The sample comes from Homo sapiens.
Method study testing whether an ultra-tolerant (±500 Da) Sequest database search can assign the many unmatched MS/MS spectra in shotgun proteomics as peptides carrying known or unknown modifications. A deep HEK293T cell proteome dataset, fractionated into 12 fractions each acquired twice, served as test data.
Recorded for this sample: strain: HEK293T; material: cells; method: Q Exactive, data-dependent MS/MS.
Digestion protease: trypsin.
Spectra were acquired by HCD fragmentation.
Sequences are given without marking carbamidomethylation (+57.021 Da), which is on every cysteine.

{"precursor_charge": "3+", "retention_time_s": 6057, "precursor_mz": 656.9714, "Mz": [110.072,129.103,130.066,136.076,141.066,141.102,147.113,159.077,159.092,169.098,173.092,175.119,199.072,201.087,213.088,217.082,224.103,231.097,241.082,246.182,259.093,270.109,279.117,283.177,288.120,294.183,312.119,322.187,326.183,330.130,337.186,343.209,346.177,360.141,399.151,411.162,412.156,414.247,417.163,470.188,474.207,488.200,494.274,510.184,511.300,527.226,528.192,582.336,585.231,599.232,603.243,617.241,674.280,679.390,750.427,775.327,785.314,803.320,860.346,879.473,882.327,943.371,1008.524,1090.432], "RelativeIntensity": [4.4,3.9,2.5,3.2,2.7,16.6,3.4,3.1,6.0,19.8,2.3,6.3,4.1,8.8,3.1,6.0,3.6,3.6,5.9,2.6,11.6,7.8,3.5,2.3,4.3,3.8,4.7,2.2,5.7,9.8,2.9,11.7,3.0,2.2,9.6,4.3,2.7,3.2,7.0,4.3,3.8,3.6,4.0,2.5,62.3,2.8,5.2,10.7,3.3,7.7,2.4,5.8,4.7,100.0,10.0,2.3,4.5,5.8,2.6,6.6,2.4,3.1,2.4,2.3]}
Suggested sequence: ESAEEAWGTEEAPAPAPAR - 99%
Modified residues: none | Chemical formula: C84H125N23O32 | Monoisotopic mass: 1967.8861 Da | Precursor error: +3.2 ppm | Explained intensity: 83% | Cleavages seen: 14 of 18 | Species: Homo sapiens | Neutral mass: 1967.892 Da
Annotated peaks: SA-18 internal 141.07, AP-28 internal 141.10, SA internal 159.08, imm W 159.09, AP internal 169.10, AE-28 internal 173.09, y1 175.12, b2-18 199.07, AE internal 201.09, TE-18 internal 213.09, b2 217.08, TE internal 231.10, EE-18 internal 241.08, EE internal 259.09, b3-18 270.11, b3 288.12, AEE-18 internal 312.12, y3-17 326.18, AEE internal 330.13, APAP internal 337.19, y3 343.21, TEE internal 360.14, b4-18 399.15, y4 414.25, b4 417.16, y5-17 494.27, y5 511.30, b5-18 528.19, y6 582.34, b6-18 599.23, b6 617.24, y7 679.39, y8 750.43, a7 775.33, b7-18 785.31, b7 803.32, b8 860.35, y9 879.47, b10 1090.43